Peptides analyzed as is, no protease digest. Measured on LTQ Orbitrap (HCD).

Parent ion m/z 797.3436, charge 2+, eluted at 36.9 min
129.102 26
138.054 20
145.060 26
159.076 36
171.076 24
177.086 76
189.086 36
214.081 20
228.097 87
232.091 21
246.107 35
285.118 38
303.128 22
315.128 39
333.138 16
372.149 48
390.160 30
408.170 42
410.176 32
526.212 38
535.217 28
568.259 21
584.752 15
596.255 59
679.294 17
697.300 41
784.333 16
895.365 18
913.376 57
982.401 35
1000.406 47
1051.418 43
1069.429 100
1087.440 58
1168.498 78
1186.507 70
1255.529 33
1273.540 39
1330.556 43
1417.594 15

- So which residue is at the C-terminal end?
  Glycine [G].

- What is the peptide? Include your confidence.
  GSAGHWTSESSVSGSTG (99%)

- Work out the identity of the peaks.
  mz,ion
177.086,y2+
408.170,y5+
145.060,b2+
410.176,b5+
596.255,b6+
697.300,b7+
784.333,b8+
913.376,b9+
1000.406,b10+
1087.440,b11+
1186.507,b12+
1273.540,b13+
1330.556,b14+
1417.594,b15+
159.076,y2-H2O+
246.107,y3-H2O+
303.128,y4-H2O+
390.160,y5-H2O+
679.294,b7-H2O+
895.365,b9-H2O+
982.401,b10-H2O+
1069.429,b11-H2O+
535.217,b11-H2O++
1168.498,b12-H2O+
584.752,b12-H2O++
1255.529,b13-H2O+
568.259,a6+
171.076,TS-H2O internal
189.086,TS internal
214.081,SGS-H2O internal
232.091,SGS internal
333.138,SGST internal

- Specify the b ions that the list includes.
  b2, b5, b6, b7, b8, b9, b10, b11, b12, b13, b14 and b15.

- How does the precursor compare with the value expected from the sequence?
  By calculation the m/z is 797.3424, which means an error of +1.5 ppm.

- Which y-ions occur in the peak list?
  y2 and y5.

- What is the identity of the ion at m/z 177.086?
  At m/z 177.086 the ion is y2+, which denotes the last 2 residues (TG), charge 1+.